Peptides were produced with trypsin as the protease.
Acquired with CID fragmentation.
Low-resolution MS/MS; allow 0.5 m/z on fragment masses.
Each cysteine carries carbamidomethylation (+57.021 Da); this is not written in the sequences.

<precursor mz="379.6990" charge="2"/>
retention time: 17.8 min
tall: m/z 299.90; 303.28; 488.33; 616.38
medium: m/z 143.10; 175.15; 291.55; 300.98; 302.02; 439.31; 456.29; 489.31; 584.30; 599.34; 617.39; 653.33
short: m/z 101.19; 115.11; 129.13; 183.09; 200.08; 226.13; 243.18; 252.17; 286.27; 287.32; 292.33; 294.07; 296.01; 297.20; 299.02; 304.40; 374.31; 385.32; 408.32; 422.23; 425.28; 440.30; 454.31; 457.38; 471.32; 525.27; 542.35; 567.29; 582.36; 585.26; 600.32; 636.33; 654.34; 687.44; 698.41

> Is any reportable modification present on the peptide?
No, none to report.

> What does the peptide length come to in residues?
Number of residues: 7.

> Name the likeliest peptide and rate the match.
{"AAQNAQR": "99%"}

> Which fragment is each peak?
- a(2), 115.11
- b(2), 143.10
- y(1), 175.15
- a(3), 243.18
- y(2)-NH3, 286.27
- y(2), 303.28
- y(3), 374.31
- b(5)-NH3, 439.31
- b(5)-NH3 iso1, 440.30
- b(5), 456.29
- b(5) iso1, 457.38
- y(4)-NH3, 471.32
- y(4), 488.33
- y(4) iso1, 489.31
- b(6)-NH3, 567.29
- b(6), 584.30
- b(6) iso1, 585.26
- y(5)-NH3, 599.34
- y(5)-NH3 iso1, 600.32
- y(5), 616.38
- y(5) iso1, 617.39

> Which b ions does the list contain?
b2, b5 and b6.

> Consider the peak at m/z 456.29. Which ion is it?
The peak at m/z 456.29 is b(5): the first 5 residues (AAQNA), charge 1+.